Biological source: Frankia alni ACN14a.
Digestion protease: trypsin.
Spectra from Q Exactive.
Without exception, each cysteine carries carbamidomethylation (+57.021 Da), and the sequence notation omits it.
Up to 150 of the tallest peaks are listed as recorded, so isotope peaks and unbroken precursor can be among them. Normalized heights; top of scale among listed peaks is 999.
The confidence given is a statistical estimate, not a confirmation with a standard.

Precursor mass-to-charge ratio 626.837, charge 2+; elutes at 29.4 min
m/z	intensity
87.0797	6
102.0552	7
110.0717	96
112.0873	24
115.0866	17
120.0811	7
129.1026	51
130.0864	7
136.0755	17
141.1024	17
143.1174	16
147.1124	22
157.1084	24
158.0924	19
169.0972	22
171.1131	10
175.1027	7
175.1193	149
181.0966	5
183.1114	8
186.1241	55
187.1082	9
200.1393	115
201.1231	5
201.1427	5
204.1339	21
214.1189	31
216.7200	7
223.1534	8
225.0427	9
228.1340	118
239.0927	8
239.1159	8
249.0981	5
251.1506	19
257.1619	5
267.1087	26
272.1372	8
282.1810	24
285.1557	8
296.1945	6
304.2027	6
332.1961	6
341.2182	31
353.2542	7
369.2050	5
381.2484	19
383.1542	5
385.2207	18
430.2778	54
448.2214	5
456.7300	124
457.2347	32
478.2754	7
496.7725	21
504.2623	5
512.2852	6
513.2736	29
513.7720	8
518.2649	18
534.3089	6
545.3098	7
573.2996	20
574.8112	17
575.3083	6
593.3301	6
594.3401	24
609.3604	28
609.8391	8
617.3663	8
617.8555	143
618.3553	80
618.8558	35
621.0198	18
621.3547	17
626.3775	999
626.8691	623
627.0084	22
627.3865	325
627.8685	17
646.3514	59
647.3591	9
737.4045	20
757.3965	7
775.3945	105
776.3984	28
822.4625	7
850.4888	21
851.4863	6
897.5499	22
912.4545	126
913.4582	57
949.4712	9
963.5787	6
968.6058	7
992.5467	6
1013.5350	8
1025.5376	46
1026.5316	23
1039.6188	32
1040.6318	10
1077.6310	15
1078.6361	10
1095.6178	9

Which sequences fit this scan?
- NLLHETDAAIR - very strong

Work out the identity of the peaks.
102.0552  immonium E
110.0717  immonium H
112.0873  immonium R-NH3
157.1084  y1-H2O
158.0924  y1-NH3
175.1193  y1
200.1393  a2
201.1427  a2 iso1
223.1534  internal LH-CO
228.1340  b2
239.1159  internal HE-CO
249.0981  internal HE-H2O
251.1506  internal LH
267.1087  internal HE
341.2182  b3
430.2778  y4
448.2214  y8-NH3^2
456.7300  y8^2
457.2347  y8^2 iso1
478.2754  b4
504.2623  y9-H2O^2
513.2736  y9^2
513.7720  y9^2 iso1
545.3098  y5
646.3514  y6
647.3591  y6 iso1
775.3945  y7
776.3984  y7 iso1
912.4545  y8
913.4582  y8 iso1
1025.5376  y9